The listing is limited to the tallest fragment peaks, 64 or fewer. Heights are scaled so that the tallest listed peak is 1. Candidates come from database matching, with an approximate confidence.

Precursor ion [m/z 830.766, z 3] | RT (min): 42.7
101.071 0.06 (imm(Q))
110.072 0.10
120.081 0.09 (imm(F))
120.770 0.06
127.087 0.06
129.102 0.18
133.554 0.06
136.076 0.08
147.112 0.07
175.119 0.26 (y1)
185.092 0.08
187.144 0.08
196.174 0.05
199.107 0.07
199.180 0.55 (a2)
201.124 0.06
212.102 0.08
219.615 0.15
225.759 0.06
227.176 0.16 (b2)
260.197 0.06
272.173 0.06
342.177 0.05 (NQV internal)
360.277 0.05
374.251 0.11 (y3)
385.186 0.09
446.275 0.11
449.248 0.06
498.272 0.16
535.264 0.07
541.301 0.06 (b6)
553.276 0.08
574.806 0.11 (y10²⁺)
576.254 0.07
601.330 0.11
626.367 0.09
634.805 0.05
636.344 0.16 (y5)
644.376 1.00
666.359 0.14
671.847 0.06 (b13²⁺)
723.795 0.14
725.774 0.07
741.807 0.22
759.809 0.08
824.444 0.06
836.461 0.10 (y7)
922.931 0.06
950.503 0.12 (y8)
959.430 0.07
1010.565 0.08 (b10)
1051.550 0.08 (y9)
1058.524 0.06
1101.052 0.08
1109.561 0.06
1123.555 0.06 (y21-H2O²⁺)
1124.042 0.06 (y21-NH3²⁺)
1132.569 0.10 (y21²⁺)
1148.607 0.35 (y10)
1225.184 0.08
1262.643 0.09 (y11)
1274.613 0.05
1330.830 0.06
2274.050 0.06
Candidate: LIGDAAKNQVAM[Oxidation]NPTNTVFDAKR 0.99
Elemental formula: C106H176N32O35S
Calculated monoisotopic mass: 2489.2697 Da
Backbone bonds with an ion: 11 of 22
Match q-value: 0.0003
From protein: Heat shock cognate 71 kDa protein (HSPA8, P11142)
Neutral mass: 2489.276 Da
Stretches of unproven order: G3-A6, K7-V10, A11-M12, T17-V18, F19-D20, A21-K22

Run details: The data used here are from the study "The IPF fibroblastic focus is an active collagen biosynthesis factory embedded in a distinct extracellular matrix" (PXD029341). Origin (species): Homo sapiens. Recorded for this sample: material: lung tissue, laser capture microdissected; clinical group: non-fibrotic control. For digestion, trypsin was used. The instrument was Q Exactive HF, and the fragmentation method was HCD.